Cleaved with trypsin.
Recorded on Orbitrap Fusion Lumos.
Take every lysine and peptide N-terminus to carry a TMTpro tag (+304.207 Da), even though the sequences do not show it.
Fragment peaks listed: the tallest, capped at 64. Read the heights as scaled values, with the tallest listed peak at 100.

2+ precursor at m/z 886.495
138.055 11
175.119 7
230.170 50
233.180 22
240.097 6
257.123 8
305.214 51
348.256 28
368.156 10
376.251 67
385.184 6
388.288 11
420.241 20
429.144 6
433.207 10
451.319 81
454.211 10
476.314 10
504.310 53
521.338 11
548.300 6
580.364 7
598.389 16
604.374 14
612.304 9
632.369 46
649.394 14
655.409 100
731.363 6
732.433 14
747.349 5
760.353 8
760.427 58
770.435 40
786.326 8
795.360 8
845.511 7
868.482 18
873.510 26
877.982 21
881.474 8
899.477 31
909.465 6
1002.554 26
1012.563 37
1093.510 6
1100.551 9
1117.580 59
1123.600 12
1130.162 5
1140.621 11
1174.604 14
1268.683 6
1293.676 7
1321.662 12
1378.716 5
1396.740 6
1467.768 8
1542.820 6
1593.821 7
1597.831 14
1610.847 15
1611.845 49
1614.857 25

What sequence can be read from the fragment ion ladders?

The precursor is at m/z 886.495, its charge is 2+, and its neutral mass is 1770.975 Da.

y ions: C-terminus first, starting mass water plus a proton (19.018):
y1 451.319: +432.301 = K(+304.21)
y2 598.389: +147.070 = F
y3 655.409: +57.020 = G
y4 770.435: +115.026 = maybe D
y5 899.477: +129.042 = E
y6 1012.563: +113.086 = L/I
y7 1140.621: +128.058 = Q
y8 1268.683: +128.062 = Q
y9 1396.740: +128.057 = Q
What is left from the last y ion to MH+: 375.24 = A with the terminal +304.21

b ions, from the N-terminus, starting at a proton (1.007):
b1 376.251: +375.244 = A with the terminal +304.21
b2 504.310: +128.059 = Q
b3 632.369: +128.059 = Q
b4 760.427: +128.058 = Q
b5 873.510: +113.083 = L/I
b6 1002.554: +129.044 = E
b7 1117.580: +115.026 = maybe D
b8 1174.604: +57.024 = G
b9 1321.662: +147.058 = F
Step from the last b ion to MH+ less water: 432.31 = K(+304.21)

What the steps support is AQQQLE<gap 115.026>GFK; they leave the rest open. Any L could be I.

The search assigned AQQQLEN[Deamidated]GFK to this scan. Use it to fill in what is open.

N[Deamidated] weighs 115.027, for the gap of 115.026.
Its calculated mass is 1770.976 Da, and the precursor gives 1770.975.

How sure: very strong
Peak assignments:
internal QQ	257.123
intact tag	305.214
a1	348.256
b1	376.251
internal QQQ	385.184
y1	451.319
a2	476.314
b2	504.310
y2	598.389
a3	604.374
b3	632.369
y3	655.409
a4	732.433
b4	760.427
y4	770.435
a5	845.511
b5	873.510
prec-NH3 2+	877.982
y5-H2O	881.474
y5	899.477
b6	1002.554
y6	1012.563
b7-NH3	1100.551
b7	1117.580
y7-NH3	1123.600
y7	1140.621
b8	1174.604
y8	1268.683
a9	1293.676
b9	1321.662
y9-H2O	1378.716
y9	1396.740